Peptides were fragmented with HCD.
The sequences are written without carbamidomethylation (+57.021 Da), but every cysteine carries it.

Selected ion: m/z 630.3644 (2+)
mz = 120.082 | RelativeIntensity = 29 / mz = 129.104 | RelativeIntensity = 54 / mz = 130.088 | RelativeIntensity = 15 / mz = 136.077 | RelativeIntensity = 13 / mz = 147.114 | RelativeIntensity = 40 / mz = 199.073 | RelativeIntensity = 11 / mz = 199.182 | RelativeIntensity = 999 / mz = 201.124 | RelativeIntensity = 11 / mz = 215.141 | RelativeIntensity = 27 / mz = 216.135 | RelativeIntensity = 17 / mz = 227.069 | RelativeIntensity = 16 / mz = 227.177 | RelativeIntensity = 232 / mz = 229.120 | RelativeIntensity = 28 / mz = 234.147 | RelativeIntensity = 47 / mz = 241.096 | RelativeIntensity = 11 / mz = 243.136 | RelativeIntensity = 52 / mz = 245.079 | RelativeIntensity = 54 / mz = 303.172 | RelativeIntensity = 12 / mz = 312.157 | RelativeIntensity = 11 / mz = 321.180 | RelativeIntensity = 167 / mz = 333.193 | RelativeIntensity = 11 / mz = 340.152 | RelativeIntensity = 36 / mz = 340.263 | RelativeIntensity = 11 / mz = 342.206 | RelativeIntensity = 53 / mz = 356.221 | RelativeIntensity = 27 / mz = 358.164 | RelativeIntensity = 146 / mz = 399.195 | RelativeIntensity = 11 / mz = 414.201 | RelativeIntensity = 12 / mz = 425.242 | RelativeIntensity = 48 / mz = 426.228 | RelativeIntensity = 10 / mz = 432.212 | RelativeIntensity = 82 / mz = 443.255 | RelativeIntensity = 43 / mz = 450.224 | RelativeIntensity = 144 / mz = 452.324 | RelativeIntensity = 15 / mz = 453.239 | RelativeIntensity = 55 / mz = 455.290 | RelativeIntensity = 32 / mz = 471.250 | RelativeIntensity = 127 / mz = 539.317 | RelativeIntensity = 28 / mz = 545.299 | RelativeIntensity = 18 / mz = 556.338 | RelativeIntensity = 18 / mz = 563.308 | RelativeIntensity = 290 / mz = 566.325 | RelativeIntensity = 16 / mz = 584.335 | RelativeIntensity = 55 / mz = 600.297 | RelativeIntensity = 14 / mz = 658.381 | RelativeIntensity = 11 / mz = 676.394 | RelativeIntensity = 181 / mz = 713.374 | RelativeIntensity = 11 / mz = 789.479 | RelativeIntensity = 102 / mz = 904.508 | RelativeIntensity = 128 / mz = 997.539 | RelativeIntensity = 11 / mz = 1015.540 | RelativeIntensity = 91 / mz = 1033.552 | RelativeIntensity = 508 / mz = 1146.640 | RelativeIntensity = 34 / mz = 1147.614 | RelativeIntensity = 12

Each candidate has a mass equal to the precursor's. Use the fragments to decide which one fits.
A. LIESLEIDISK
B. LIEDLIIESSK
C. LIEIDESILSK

B
Counting the matched b and y ions gives 9 for A, 14 for B and 10 for C.

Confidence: 99%
Peaks accounted for: 147.11 is y1 | 234.15 is y2 | 321.18 is y3 | 450.22 is y4 | 563.31 is y5 | 676.39 is y6 | 789.48 is y7 | 904.51 is y8 | 1033.55 is y9 | 1146.64 is y10 | 227.18 is b2 | 356.22 is b3 | 471.25 is b4 | 584.34 is b5 | 129.10 is y1-H2O | 130.09 is y1-NH3 | 216.14 is y2-H2O | 303.17 is y3-H2O | 432.21 is y4-H2O | 545.30 is y5-H2O | 658.38 is y6-H2O | 1015.54 is y9-H2O | 453.24 is b4-H2O | 566.33 is b5-H2O | 199.18 is a2 | 443.26 is a4 | 556.34 is a5 | 201.12 is internal DL-CO | 215.14 is internal IE-CO | 227.07 is internal ED-H2O | 229.12 is internal DL | 243.14 is internal IE | 245.08 is internal ED | 340.15 is internal IED-H2O | 340.26 is internal LII | 342.21 is internal DLI | 358.16 is internal IED | 455.29 is internal DLII